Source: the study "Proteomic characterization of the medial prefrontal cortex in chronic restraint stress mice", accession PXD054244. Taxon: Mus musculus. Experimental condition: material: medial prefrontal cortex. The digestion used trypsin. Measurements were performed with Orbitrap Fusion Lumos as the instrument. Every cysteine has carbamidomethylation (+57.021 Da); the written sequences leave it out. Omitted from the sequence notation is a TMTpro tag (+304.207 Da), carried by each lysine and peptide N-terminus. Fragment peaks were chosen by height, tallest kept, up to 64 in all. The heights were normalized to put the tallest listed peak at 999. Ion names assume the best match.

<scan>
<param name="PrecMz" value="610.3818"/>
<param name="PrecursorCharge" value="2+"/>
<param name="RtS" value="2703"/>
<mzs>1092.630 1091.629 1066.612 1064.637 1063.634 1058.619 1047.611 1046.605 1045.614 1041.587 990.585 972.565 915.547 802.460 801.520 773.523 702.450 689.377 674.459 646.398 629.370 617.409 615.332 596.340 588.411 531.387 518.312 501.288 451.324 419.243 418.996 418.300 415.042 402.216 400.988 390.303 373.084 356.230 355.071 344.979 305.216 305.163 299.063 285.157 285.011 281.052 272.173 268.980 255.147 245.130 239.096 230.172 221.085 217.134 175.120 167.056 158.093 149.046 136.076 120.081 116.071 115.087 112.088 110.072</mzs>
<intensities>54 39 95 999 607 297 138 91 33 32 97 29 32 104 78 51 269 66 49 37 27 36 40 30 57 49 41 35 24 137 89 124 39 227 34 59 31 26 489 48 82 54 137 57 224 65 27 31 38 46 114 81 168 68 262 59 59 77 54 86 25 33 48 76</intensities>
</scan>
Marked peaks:
y1	175.120
y3	419.243
y4	518.312
y6	689.377
y7	802.460
b1	418.300
b2	531.387
b3	588.411
b4	702.450
b5	801.520
y1-NH3	158.093
y2-NH3	305.163
y3-NH3	402.216
y4-NH3	501.288
y5-NH3	615.332
a1	390.303
a4	674.459
a5	773.523
internal LGN	285.157
immonium R-NH3	112.088
immonium F	120.081
intact tag	305.216
Proposed sequence: LLGNVPFR
Estimated confidence: 0.99
Could also be: nothing close
Modifications: only the fixed ones | Calculated mass: 1218.7409 Da | Precursor error: +6.6 ppm | Share of listed intensity explained: 30% | Bonds covered: 6 of 7